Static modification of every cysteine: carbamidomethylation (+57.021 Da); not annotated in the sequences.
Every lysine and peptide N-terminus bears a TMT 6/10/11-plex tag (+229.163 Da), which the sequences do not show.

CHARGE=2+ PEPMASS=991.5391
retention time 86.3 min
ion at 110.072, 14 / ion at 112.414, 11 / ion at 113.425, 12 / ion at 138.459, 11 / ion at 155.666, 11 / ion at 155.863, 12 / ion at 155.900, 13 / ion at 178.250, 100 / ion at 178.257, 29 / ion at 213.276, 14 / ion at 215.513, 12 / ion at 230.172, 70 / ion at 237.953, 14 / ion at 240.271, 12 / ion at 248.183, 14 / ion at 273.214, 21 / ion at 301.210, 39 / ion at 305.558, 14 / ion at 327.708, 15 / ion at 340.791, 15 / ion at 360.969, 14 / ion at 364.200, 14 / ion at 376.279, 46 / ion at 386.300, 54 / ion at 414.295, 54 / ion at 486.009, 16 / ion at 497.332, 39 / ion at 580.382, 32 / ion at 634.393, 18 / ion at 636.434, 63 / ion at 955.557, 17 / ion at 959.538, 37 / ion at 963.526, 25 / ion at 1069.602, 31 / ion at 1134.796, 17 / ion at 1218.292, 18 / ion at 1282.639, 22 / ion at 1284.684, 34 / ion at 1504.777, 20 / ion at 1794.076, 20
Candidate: AIM(+15.99)HSQNFGDFLK, 85%; else AIMH(+15.99)SQNFGDFLK, 10%
These differ only in where the modification sits.
Mods: oxidation on M3
Intensity explained: 54%
Backbone bonds with an ion: 7 of 12
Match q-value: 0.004
Source protein: 4Fe-4S ferredoxin (Dhaf_0249, B8G0P8)
Taxon: Desulfitobacterium hafniense
Specificity: one end was not made by the enzyme
Fragment annotation, assuming the first: H immonium = 110.072 | cleaved tag = 230.172 | a1 = 273.214 | b1 = 301.210 | y1 = 376.279 | a2 = 386.300 | b2 = 414.295 | b3-CH4SO = 497.332 | b4-CH4SO = 634.393 | y3 = 636.434 | y6 = 955.557 | parent-CH4SO²⁺ = 959.538 | b7-CH4SO = 963.526 | y7 = 1069.602 | y9 = 1284.684

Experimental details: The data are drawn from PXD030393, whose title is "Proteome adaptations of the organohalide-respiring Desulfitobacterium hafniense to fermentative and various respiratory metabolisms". The sample under study is from Desulfitobacterium hafniense DCB-2. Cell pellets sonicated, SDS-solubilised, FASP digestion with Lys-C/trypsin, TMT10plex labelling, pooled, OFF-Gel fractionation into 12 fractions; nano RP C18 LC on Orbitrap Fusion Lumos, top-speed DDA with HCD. The sample: strain: DCB-2; material: cells; extract: OFF-Gel peptide fraction; fraction: 09. Cleavage enzyme: trypsin. Spectra from Orbitrap Fusion Lumos, fragmentation method HCD.